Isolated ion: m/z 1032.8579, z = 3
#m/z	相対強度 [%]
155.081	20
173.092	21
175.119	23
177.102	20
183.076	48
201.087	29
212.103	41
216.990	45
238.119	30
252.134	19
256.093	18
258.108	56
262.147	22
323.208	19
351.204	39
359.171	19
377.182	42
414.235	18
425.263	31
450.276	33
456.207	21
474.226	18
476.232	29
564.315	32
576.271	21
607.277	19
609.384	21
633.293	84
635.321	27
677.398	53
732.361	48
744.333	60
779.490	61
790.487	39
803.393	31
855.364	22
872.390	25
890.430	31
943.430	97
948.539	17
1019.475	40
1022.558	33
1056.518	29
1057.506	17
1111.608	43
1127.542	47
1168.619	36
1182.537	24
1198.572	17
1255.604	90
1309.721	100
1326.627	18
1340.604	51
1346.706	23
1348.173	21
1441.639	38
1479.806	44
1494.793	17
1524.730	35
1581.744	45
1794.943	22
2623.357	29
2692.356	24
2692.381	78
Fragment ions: 175.12 = y1 +R, 425.26 = y3 +HI, 609.38 = y5 +AL, 779.49 = y7 +GL, 1309.72 = y12, 474.23 = b5, 2692.38 = y27-NH3, 1346.71 = y27-NH3++, 256.09 = b3-H2O, 456.21 = b5-H2O
Peptide call: EGSLSPASVGSDTLSDLGISSLQDGLALHIR at M+1, probability 30%

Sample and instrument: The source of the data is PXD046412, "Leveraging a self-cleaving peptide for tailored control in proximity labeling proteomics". Taxon: Homo sapiens. Sample conditions: material: cells; extract: streptavidin pull-down of biotinylated proteins. The peptides result from digestion with trypsin. Instrument: Q Exactive HF. Note that fragments of known charge are reported as if singly charged.